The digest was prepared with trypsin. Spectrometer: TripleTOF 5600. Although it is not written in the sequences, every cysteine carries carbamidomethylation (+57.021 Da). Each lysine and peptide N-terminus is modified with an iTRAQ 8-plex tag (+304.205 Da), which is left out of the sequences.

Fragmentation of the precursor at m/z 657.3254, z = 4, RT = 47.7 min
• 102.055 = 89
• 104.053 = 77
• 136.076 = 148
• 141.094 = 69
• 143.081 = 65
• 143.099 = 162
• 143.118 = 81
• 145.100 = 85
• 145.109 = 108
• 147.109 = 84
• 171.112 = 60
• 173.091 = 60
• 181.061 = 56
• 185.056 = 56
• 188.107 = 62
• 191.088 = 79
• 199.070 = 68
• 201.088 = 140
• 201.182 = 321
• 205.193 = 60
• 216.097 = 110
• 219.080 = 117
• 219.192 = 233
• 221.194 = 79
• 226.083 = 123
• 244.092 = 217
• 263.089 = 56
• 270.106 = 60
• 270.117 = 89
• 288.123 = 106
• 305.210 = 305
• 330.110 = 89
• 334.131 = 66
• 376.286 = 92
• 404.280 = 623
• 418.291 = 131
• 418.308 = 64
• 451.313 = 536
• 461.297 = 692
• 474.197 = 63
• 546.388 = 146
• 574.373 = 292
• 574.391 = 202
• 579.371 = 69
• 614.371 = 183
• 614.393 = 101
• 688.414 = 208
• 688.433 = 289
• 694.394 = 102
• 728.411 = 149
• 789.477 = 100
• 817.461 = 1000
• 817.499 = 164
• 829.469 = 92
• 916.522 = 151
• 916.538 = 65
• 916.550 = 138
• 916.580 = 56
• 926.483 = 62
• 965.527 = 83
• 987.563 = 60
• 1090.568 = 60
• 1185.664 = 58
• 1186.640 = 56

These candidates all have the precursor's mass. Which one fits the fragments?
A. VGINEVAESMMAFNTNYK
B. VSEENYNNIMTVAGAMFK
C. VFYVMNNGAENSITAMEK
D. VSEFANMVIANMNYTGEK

Answer: A
Matches among the b and y ions: 12 for A, 2 for B, 2 for C and 2 for D.

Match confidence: 0.99
Identified fragments: {"102.055": "imm. E", "104.053": "imm. M", "136.076": "imm. Y", "143.118": "int GI-CO", "171.112": "int GI", "173.091": "int AE-CO", "201.088": "int AE", "216.097": "int NT", "219.080": "int SM", "226.083": "int NE-H2O", "244.092": "int NE", "263.089": "int MM", "305.210": "tag ion", "376.286": "a(1)", "404.280": "b(1)", "451.313": "y(1)", "461.297": "b(2)", "546.388": "a(3)", "574.391": "b(3)", "614.371": "y(2)", "688.433": "b(4)", "728.411": "y(3)", "789.477": "a(5)", "817.461": "b(5)", "829.469": "y(4)", "916.538": "b(6)", "926.483": "y(5)-NH3", "987.563": "b(7)", "1090.568": "y(6)", "1185.664": "b(9)-H2O", "1186.640": "b(9)-NH3"}